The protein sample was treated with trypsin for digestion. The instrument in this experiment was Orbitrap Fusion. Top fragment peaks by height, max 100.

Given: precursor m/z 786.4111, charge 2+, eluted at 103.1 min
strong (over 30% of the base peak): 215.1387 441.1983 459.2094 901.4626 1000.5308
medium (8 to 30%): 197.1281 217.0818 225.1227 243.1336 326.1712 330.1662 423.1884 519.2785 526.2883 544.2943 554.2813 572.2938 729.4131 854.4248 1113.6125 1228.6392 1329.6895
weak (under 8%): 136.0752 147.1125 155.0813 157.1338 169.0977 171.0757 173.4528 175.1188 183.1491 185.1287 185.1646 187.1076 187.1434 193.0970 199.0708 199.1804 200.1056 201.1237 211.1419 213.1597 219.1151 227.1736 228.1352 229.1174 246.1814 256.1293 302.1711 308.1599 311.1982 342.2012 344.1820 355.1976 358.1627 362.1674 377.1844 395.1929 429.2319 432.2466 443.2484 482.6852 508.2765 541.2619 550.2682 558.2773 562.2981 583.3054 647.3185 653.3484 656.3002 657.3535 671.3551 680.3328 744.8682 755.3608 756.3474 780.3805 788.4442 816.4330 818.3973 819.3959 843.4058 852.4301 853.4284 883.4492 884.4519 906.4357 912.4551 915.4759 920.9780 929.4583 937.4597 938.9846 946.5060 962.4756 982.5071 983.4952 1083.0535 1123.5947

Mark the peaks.
  147.1125 y1
  246.1814 y2
  432.2466 y4
  519.2785 y5
  729.4131 y7
  901.4626 y9
  1000.5308 y10
  1113.6125 y11
  1228.6392 y12
  1329.6895 y13
  243.1336 b2
  344.1820 b3
  459.2094 b4
  572.2938 b5
  671.3551 b6
  843.4058 b8
  883.4492 y9-H2O
  982.5071 y10-H2O
  983.4952 y10-NH3
  225.1227 b2-H2O
  326.1712 b3-H2O
  441.1983 b4-H2O
  554.2813 b5-H2O
  653.3484 b6-H2O
  215.1387 a2
  544.2943 a5
  155.0813 internal GP
  183.1491 internal PI-CO
  185.1646 internal IV-CO
  199.0708 internal TD-H2O
  201.1237 internal IS
  211.1419 internal PI
  213.1597 internal IV
  217.0818 internal TD
  229.1174 internal DI
  330.1662 internal ITD
  355.1976 internal GPIS
  429.2319 internal TDIV
  443.2484 internal ITDI
  583.3054 internal PISGEV

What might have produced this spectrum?
EITDIVDGPISGEVK
Confidence: very strong, 99%
Also possible: none in contention